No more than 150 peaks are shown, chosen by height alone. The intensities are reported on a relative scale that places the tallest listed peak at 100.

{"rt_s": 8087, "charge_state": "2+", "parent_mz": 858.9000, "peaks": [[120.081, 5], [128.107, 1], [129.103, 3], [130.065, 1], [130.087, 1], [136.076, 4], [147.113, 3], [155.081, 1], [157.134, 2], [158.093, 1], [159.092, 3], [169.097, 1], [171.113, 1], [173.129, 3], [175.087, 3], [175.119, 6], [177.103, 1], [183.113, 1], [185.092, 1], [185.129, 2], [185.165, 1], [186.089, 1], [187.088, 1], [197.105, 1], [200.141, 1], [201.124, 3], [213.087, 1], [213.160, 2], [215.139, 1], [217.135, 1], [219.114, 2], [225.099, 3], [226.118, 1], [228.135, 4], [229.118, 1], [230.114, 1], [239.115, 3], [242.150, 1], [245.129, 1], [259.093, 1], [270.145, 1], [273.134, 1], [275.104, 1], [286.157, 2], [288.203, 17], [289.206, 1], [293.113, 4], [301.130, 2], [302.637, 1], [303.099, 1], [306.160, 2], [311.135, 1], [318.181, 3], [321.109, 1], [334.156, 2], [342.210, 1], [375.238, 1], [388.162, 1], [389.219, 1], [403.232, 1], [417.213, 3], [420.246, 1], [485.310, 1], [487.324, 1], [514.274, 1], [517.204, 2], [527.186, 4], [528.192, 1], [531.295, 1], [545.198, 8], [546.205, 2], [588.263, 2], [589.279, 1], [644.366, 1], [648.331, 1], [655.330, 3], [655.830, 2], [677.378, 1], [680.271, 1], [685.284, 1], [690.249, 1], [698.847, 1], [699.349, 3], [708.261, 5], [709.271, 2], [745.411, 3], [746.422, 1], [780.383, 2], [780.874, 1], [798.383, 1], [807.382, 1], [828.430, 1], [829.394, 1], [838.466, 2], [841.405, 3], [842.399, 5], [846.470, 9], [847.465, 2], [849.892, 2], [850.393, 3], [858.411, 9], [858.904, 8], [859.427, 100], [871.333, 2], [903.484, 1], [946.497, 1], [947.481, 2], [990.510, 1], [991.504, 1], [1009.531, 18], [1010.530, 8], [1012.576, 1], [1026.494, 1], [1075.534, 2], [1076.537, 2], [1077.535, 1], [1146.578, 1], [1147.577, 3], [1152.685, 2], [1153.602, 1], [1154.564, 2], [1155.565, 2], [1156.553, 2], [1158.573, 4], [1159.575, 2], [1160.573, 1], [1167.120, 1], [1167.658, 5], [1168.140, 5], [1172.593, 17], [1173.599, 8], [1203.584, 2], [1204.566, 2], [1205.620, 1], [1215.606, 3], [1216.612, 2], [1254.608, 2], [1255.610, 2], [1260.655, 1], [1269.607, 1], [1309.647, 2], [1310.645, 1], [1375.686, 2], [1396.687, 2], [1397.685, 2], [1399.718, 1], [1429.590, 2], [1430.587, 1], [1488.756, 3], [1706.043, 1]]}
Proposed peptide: [Acetyl]-DYSHYYTTIQDLR [99%]
Matched intensity: 37% | Bonds covered: 12 of 12 | Source protein: Keratin, type I cytoskeletal 19 (KRT19, P08727) | Location: 126-138
Fragment annotation:
imm Y	136.076
y1-NH3	158.093
y1	175.119
internal-SH-CO	197.105
internal-DL-CO	201.124
internal-TI	215.139
internal-SH	225.099
internal-DL	229.118
internal-IQ	242.150
internal-HY-CO	273.134
y2	288.203
y2 iso1	289.206
a2	293.113
internal-HY	301.130
b2-H2O	303.099
b2	321.109
internal-YSH	388.162
y3	403.232
a4	517.204
b4-H2O	527.186
b4-H2O iso1	528.192
y4	531.295
b4	545.198
b4 iso1	546.205
y5	644.366
y10 2+	655.330
y10 2+ iso1	655.830
a5	680.271
b5-H2O	690.249
y11 2+	698.847
b5	708.261
y6	745.411
y12 2+	780.383
y7	846.470
p-H2O 2+	849.892
p-NH3 2+	850.393
b6	871.333
y8	1009.531
y8 iso1	1010.530
y9	1172.593
y9 iso1	1173.599
y10	1309.647
y10 iso1	1310.645
y11	1396.687
y11 iso1	1397.685
b11	1429.590
b11 iso1	1430.587

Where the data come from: The sample comes from Homo sapiens. The sample: strain: OVISE; material: cultured cells; genotype: ARID1A mutant with tet-inducible wild-type ARID1A; treatment: doxycycline (ARID1A induction); dose: 1 µg/ml; time: 96 h; medium: RPMI 1640 with 10% fetal calf serum. enzyme=trypsin. Fragmentation = HCD.